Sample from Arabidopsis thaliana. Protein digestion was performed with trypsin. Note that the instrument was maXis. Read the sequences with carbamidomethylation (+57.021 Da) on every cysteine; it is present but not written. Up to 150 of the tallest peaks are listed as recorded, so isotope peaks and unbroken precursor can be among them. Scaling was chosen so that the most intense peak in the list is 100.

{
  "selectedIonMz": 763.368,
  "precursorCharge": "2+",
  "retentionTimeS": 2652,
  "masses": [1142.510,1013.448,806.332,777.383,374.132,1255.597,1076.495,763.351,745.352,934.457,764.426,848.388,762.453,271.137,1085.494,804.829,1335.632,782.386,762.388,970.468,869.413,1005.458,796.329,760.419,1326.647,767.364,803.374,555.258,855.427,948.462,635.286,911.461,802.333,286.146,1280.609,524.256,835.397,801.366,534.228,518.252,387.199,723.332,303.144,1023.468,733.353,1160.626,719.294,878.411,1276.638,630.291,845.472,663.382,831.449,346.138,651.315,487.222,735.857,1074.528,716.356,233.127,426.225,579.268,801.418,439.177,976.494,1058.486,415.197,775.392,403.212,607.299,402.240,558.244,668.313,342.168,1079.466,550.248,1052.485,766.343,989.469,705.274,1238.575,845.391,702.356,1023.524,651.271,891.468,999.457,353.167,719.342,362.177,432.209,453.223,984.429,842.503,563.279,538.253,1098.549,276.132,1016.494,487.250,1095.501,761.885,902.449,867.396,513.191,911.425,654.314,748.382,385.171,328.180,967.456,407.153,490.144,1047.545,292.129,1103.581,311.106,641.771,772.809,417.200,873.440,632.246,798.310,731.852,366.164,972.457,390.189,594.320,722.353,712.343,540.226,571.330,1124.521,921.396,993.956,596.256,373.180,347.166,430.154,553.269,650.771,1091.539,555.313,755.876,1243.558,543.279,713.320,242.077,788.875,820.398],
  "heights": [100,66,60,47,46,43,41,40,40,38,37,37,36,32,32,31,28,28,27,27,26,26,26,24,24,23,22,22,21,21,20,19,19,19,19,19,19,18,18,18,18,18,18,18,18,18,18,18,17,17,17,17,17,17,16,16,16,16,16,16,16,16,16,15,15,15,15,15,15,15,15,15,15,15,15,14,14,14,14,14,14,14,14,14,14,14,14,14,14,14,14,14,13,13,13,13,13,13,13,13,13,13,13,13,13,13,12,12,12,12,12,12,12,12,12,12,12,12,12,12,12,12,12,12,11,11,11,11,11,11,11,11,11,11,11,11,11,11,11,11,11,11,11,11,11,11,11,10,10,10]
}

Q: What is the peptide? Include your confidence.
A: AQALGDTSSLEFMR (99%)

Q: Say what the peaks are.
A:
ion	m/z
y3	453.223
y6	782.386
y7	869.413
y8	970.468
y9	1085.494
y10	1142.510
y11	1255.597
y12	1326.647
b3	271.137
y10-H2O	1124.521
y11-NH3	1238.575
y13-NH3(2+)	719.342
b6-H2O	538.253

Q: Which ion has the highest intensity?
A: The signal at m/z 1142.510 corresponds to y10, namely the last 10 residues (GDTSSLEFMR), charge 1+.